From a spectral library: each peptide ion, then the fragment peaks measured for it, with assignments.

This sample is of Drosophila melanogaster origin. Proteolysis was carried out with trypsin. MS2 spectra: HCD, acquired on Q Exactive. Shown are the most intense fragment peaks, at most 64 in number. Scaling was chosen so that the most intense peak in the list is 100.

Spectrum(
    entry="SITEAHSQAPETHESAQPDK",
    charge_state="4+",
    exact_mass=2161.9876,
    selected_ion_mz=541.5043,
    MZ=np.array([101.071, 102.055, 105.066, 110.072, 115.087, 127.087, 128.107, 129.102, 130.086, 133.060, 136.076, 138.055, 143.081, 145.097, 147.113, 155.081, 169.097, 173.092, 173.128, 175.119, 185.092, 186.123, 187.108, 201.123, 202.053, 203.102, 204.134, 209.103, 216.098, 219.080, 231.097, 239.113, 272.172, 275.171, 284.124, 359.193, 374.240, 411.198, 439.193, 456.210, 480.524, 500.255, 501.276, 506.737, 514.256, 520.266, 554.588, 578.793, 620.284, 645.317, 654.283, 654.960, 655.298, 702.352, 717.375, 725.320, 747.328, 748.351, 762.850, 774.362, 803.351, 911.410, 951.414, 1045.548]),
    ab=np.array([12, 11, 6, 63, 6, 5, 5, 41, 19, 4, 10, 30, 5, 6, 27, 10, 6, 5, 100, 7, 5, 4, 7, 16, 7, 6, 9, 7, 5, 6, 9, 7, 6, 11, 4, 23, 5, 5, 4, 5, 6, 4, 5, 6, 6, 4, 6, 5, 8, 7, 6, 10, 14, 6, 7, 10, 4, 4, 6, 9, 5, 5, 5, 7]),
    ann=["immonium Q", "immonium E", "", "immonium H", "", "", "", "y1-H2O+", "y1-NH3+", "", "", "", "", "", "y1+", "", "internal-AP", "", "a2+", "", "", "", "", "b2+", "", "internal-TE-CO", "", "internal-AH", "internal-SQ", "", "internal-TE", "internal-TH", "", "", "", "y3+", "", "", "internal-TEAH", "y8++", "", "", "", "y9++", "", "", "y15+++", "", "", "y6+", "", "y18+++", "y12++", "", "", "", "", "", "y14++", "y7+", "b15++", "y8+", "", ""]
)
Confidence: 99%

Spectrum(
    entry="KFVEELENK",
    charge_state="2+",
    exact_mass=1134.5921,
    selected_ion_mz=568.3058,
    MZ=np.array([101.071, 101.108, 102.055, 110.072, 120.081, 128.071, 129.102, 130.087, 136.076, 141.103, 143.081, 147.113, 157.097, 159.076, 159.113, 169.097, 173.128, 175.119, 183.113, 185.092, 185.164, 187.107, 201.123, 209.091, 213.160, 219.149, 226.118, 230.076, 231.149, 238.119, 244.129, 247.144, 256.129, 259.144, 261.156, 262.151, 270.144, 276.170, 282.181, 314.145, 332.154, 354.165, 358.159, 372.185, 377.178, 415.207, 424.211, 465.213, 490.260, 503.284, 558.788, 591.309, 632.329, 662.349, 722.310, 759.399, 761.365, 846.438, 847.431, 858.433, 860.434, 922.430, 933.455, 1007.500]),
    ab=np.array([5, 5, 7, 10, 12, 4, 100, 12, 9, 6, 8, 20, 6, 6, 5, 9, 17, 16, 11, 6, 26, 6, 14, 6, 7, 5, 12, 6, 9, 11, 7, 4, 4, 5, 21, 19, 9, 5, 5, 4, 6, 4, 8, 8, 6, 5, 9, 6, 7, 6, 7, 12, 5, 7, 6, 18, 11, 6, 4, 12, 22, 9, 4, 14]),
    ann=["", "a1+", "immonium E", "", "immonium F", "", "y1-H2O+", "y1-NH3+", "", "", "", "y1+", "", "", "", "", "", "", "", "", "", "", "", "", "", "", "", "", "", "", "y2-NH3+", "", "", "b2-NH3+", "y2+", "", "", "b2+", "", "", "", "", "internal-VEE", "y3-H2O+", "", "", "", "", "", "y4+", "", "", "y5+", "", "", "", "y6+", "", "", "", "y7+", "", "", "y8+"]
)
Confidence: 99%

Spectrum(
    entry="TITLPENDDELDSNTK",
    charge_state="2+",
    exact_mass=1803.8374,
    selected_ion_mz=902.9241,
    MZ=np.array([101.071, 110.071, 120.081, 126.055, 129.066, 129.102, 136.076, 138.055, 143.082, 168.066, 175.119, 183.113, 185.128, 187.144, 197.129, 199.108, 204.087, 211.107, 215.139, 227.103, 234.108, 240.098, 242.150, 256.165, 287.097, 298.176, 313.186, 316.186, 327.129, 327.201, 339.166, 344.155, 355.162, 358.172, 359.191, 370.208, 383.155, 397.171, 398.276, 411.260, 424.256, 426.274, 449.236, 452.249, 456.171, 480.646, 485.270, 564.261, 677.342, 688.793, 690.347, 788.345, 806.386, 821.350, 835.390, 928.348, 947.011, 1081.435, 1150.479, 1151.482, 1257.602, 1353.653, 1359.551, 1376.581]),
    ab=np.array([22, 10, 8, 29, 9, 15, 18, 38, 10, 16, 10, 8, 10, 81, 11, 13, 27, 10, 59, 11, 9, 12, 16, 18, 18, 67, 7, 48, 8, 19, 100, 14, 22, 8, 9, 8, 17, 8, 9, 8, 8, 13, 13, 18, 7, 8, 27, 8, 9, 27, 10, 8, 10, 13, 9, 8, 11, 9, 9, 12, 12, 8, 8, 45]),
    ann=["", "", "", "", "", "y1-H2O+", "", "", "", "", "", "", "", "a2+", "b2-H2O+", "", "", "", "b2+", "", "", "", "", "", "", "b3-H2O+", "", "b3+", "", "", "", "", "", "", "", "", "", "", "", "b4-H2O+", "", "", "y4+", "", "internal-PEND", "", "", "y5+", "y6+", "y12++", "", "", "y7+", "", "", "", "", "", "y10+", "y10+ isotope", "", "", "y12-NH3+", "y12+"]
)
Confidence: 99%

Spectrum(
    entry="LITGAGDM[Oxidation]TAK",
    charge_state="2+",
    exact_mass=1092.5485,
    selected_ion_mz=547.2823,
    MZ=np.array([101.071, 102.056, 110.072, 115.087, 120.081, 128.071, 129.066, 129.102, 130.086, 131.082, 136.076, 143.082, 143.118, 147.113, 155.081, 159.076, 167.081, 175.119, 185.092, 187.108, 187.144, 199.180, 200.139, 201.124, 212.103, 215.138, 218.150, 227.175, 230.113, 234.145, 319.197, 320.092, 328.224, 343.199, 355.161, 384.149, 402.158, 402.235, 434.197, 466.235, 481.732, 517.263, 531.185, 568.235, 574.283, 581.262, 632.234, 638.282, 645.321, 657.285, 693.302, 702.341, 703.364, 709.318, 758.350, 759.354, 766.339, 785.376, 803.389, 849.376, 867.387, 877.370, 916.458, 980.464]),
    ab=np.array([3, 3, 11, 2, 2, 2, 3, 18, 7, 3, 10, 4, 2, 10, 2, 10, 2, 5, 2, 2, 2, 100, 2, 2, 2, 3, 3, 24, 6, 3, 5, 2, 2, 3, 3, 3, 2, 6, 2, 7, 3, 3, 2, 1, 9, 3, 2, 15, 6, 2, 1, 12, 3, 9, 2, 2, 19, 3, 47, 4, 44, 3, 2, 2]),
    ann=["internal-GA-CO", "", "", "", "", "", "internal-GA", "y1-H2O+", "y1-NH3+", "internal-TG-CO", "", "", "", "y1+", "", "internal-TG", "", "", "", "", "internal-IT-CO", "a2+", "y2-H2O+", "y2-NH3+", "internal-TGA-H2O", "internal-IT", "y2+", "b2+", "internal-TGA", "", "y3+", "internal-GDM[Oxidation]", "b3+", "internal-ITGA", "y7++", "", "", "y4-CH4SO+", "y9++", "y4+", "y10-H2O++", "y5-CH4SO+", "", "", "y6-CH4SO+", "y5+", "", "y6+", "y7-CH4SO+", "", "", "y8-CH4SO+", "", "y7+", "", "", "y8+", "", "y9-CH4SO+", "y9-H2O+", "y9+", "", "", "y10+"]
)
Confidence: 99%

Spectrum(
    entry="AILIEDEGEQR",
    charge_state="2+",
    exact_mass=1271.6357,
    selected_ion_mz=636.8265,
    MZ=np.array([101.071, 102.055, 110.072, 120.081, 128.071, 129.102, 130.050, 130.086, 136.076, 138.055, 143.081, 147.113, 157.061, 157.133, 159.092, 159.112, 169.097, 173.128, 175.072, 175.119, 185.128, 187.107, 187.144, 189.086, 197.092, 197.129, 199.180, 201.123, 211.118, 215.138, 217.081, 226.118, 227.175, 234.145, 237.122, 240.097, 244.165, 248.160, 253.117, 253.190, 285.156, 286.150, 298.212, 303.177, 341.217, 353.192, 355.161, 357.176, 383.155, 399.162, 438.270, 462.289, 489.242, 618.283, 692.338, 693.311, 733.309, 756.334, 844.339, 845.332, 862.352, 975.437, 977.431, 1088.520]),
    ab=np.array([12, 9, 32, 30, 9, 27, 7, 13, 35, 8, 19, 21, 6, 84, 10, 37, 6, 18, 11, 37, 100, 17, 6, 6, 5, 6, 39, 12, 9, 9, 14, 9, 19, 7, 12, 5, 7, 6, 18, 8, 5, 7, 46, 23, 6, 10, 14, 5, 6, 6, 15, 6, 23, 39, 8, 6, 41, 15, 13, 7, 94, 64, 6, 47]),
    ann=["immonium Q", "immonium E", "", "", "", "", "", "", "", "", "", "", "", "a2+", "", "", "", "", "", "y1+", "b2+", "", "", "", "", "", "internal-IL-CO", "", "", "", "", "", "internal-IL", "", "", "", "", "", "", "", "", "y2-NH3+", "b3+", "y2+", "", "", "", "", "", "", "", "", "y4+", "y5+", "", "", "y6+", "", "y7-H2O+", "y7-NH3+", "y7+", "y8+", "", "y9+"]
)
Confidence: 99%